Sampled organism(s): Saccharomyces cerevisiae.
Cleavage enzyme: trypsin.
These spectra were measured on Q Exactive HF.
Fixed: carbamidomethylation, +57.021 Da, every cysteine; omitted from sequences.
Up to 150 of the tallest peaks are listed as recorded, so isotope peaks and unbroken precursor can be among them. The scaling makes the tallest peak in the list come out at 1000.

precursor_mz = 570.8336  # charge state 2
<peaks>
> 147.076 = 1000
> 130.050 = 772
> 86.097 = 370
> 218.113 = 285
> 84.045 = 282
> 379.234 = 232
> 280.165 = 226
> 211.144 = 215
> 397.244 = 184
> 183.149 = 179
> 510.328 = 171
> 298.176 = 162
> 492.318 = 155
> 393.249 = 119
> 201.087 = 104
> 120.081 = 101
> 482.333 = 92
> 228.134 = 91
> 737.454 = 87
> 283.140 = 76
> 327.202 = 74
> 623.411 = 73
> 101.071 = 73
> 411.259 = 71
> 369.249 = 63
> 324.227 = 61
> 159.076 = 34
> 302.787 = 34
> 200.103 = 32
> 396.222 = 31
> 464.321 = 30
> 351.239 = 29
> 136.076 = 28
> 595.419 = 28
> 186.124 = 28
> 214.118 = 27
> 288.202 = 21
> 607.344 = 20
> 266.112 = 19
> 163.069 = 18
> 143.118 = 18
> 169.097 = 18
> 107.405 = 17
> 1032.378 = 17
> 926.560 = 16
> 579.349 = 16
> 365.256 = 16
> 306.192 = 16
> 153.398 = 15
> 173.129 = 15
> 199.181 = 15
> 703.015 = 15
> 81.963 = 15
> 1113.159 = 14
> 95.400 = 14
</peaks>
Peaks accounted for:
y1 +Q: 147.076
y2 +A: 218.113
b2 +LP: 211.144
b3 +L: 324.227
b4 +S: 411.259
b5 +V: 510.328
b6 +I: 623.411
b7 +N: 737.454
y1-NH3: 130.050
y2-H2O: 200.103
y2-NH3: 201.087
b4-H2O: 393.249
b5-H2O: 492.318
a2: 183.149
a5: 482.333
a6: 595.419
internal SA: 159.076
internal NV-CO: 186.124
internal NV: 214.118
internal IN: 228.134
internal PLS-H2O: 280.165
internal PLS: 298.176
internal VIN: 327.202
internal PLSV: 397.244
imm Q-NH3: 84.045
imm L/I: 86.097
imm Q: 101.071
Best match: LPLSVINVSAQ
ID confidence: 99%
Modified residues: none
Mass error: -2.1 ppm
Share of listed intensity explained: 84%
Backbone bonds with an ion: 8 of 10
Order not fixed by the main ion series: L1-P2, V8-S9